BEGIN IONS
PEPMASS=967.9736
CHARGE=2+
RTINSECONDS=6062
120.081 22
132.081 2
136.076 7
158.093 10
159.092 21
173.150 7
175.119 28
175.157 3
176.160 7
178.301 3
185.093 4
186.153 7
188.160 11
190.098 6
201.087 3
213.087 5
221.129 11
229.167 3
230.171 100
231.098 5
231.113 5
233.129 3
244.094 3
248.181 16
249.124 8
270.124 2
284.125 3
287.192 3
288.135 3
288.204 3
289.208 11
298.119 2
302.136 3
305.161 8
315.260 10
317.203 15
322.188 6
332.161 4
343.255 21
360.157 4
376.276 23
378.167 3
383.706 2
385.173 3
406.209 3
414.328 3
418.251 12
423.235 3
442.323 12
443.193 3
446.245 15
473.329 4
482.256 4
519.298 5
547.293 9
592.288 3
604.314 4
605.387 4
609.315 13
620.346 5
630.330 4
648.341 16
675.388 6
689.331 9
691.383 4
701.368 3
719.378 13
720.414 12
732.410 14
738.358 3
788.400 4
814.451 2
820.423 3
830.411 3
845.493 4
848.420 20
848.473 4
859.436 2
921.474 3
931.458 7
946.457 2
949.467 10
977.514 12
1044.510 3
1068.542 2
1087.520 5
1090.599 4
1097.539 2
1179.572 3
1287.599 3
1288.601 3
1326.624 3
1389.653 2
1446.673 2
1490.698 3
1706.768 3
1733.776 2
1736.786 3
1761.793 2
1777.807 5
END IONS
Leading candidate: [TMT6plex]-SETTAETFTEWTFR
How sure: 99%
Formula: C84[13C]4H128N19[15N]O29 | Error: +3.4 ppm | Matched intensity: 55% | Protein match: Sodium channel regulatory subunit beta-1 (Scn1b, P97952) | Organism: Mus musculus | Order taken from the database: F8-T9
Marked peaks: 120.081: F immonium | 158.093: y1-NH3 | 159.092: W immonium | 175.119: y1 | 230.171: intact tag | 284.125: internal TAE-H2O | 289.208: a1 | 302.136: internal TAE | 305.161: y2-NH3 | 317.203: b1 | 322.188: y2 | 360.157: internal ETF-H2O | 378.167: internal ETF | 406.209: y3-NH3 | 418.251: a2 | 423.235: y3 | 446.245: b2 | 519.298: a3 | 547.293: b3 | 592.288: y4-NH3 | 609.315: y4 | 620.346: a4 | 630.330: b4-H2O | 648.341: b4 | 691.383: a5 | 701.368: b5-H2O | 719.378: b5 | 738.358: y5 | 820.423: a6 | 830.411: b6-H2O | 848.420: b6 | 921.474: a7 | 931.458: b7-H2O | 949.467: b7 | 1087.520: y8 | 1179.572: b9-H2O | 1287.599: y10 | 1288.601: y10 iso1 | 1326.624: b10

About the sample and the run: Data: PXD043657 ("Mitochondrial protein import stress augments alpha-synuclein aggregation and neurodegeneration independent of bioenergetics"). Biological source: Mus musculus. Experimental condition: material: spinal cord, Triton X-100 insoluble fraction; extract: 0.5% Triton X-100 insoluble fraction. For digestion, trypsin was used. What were the spectra measured on? Orbitrap Fusion Lumos.